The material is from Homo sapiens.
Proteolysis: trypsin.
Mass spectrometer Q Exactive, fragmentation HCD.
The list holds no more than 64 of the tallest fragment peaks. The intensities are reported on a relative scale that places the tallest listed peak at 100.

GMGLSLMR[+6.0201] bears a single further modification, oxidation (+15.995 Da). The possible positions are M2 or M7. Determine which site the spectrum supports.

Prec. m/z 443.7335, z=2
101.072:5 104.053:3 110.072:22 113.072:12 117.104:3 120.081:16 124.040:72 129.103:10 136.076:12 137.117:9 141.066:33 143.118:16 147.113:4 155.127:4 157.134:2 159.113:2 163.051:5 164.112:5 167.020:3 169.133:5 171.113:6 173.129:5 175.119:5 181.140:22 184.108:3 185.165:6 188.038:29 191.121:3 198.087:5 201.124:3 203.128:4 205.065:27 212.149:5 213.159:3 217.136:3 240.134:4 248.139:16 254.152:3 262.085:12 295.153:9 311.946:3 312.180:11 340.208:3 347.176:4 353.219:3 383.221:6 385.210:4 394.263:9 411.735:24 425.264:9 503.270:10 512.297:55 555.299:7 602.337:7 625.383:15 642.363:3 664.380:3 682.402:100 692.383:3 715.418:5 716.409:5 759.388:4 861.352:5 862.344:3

Putting the modification on M2 matches b2 at 205.065, y4 at 512.297 and y6 at 682.402; putting it on M7 does not. Modified at M2: GM[+15.9949]GLSLMR[+6.0201].

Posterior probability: 99%
Interpreted peaks: Imm-M 104.053, b2-CH4SO 141.066, GL-CO internal 143.118, y1-NH3 164.112, GL internal 171.113, LS-CO internal 173.129, y1 181.140, b3-CH4SO 198.087, LS internal 201.124, b2 205.065, y4-NH3^2 248.139, b3 262.085, y2-NH3 295.153, y2 312.180, precursor-CH4SO^2 411.735, y3 425.264, y4 512.297, y5 625.383, y6 682.402